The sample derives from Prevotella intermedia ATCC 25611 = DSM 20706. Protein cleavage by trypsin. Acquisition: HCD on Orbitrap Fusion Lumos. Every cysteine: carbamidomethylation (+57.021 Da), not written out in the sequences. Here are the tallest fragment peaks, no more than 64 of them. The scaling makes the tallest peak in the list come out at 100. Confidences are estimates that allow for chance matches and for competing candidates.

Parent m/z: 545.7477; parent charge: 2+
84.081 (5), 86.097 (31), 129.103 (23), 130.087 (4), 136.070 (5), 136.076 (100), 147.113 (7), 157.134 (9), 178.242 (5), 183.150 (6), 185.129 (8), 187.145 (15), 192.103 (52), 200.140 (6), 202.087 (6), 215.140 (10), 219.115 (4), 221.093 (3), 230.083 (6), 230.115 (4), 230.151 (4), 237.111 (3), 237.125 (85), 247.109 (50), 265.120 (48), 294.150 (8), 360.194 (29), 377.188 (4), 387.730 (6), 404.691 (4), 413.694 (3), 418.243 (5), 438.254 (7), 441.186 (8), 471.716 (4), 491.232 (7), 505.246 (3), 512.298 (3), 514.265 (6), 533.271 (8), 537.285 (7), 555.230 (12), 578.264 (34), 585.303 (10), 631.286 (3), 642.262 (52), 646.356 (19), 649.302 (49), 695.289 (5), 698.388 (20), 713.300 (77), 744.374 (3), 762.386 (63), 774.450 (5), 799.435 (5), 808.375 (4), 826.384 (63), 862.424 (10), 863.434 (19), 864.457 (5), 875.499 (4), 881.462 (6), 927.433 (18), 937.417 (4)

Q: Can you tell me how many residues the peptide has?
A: 9 residues in total.

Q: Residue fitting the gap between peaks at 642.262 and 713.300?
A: The peaks are 71.038 apart, matching alanine (A) with residue mass 71.037.

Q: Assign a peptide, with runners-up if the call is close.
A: {"YTLASNM[Oxidation]M[Oxidation]K": "99%"}

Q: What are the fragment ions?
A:
ion	m/z
imm K-NH3	84.081
imm L/I	86.097
y1-H2O	129.103
y1-NH3	130.087
imm Y	136.076
y1	147.113
int(LA-CO)	157.134
int(LA)	185.129
int(TL-CO)	187.145
int(TL)	215.140
y2-CH4SO	230.151
a2	237.125
b2-H2O	247.109
b2	265.120
y2	294.150
b3-H2O	360.194
y3-CH4SO	377.188
y7-H2O++	404.691
y7++	413.694
y3	441.186
y4-CH4SO	491.232
y4	555.230
y5-CH4SO	578.264
y5	642.262
y6-CH4SO	649.302
y6-H2O	695.289
y6	713.300
y7-CH4SO	762.386
y7-H2O	808.375
y7	826.384
y8-CH4SO	863.434
y8	927.433

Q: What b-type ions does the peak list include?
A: b2.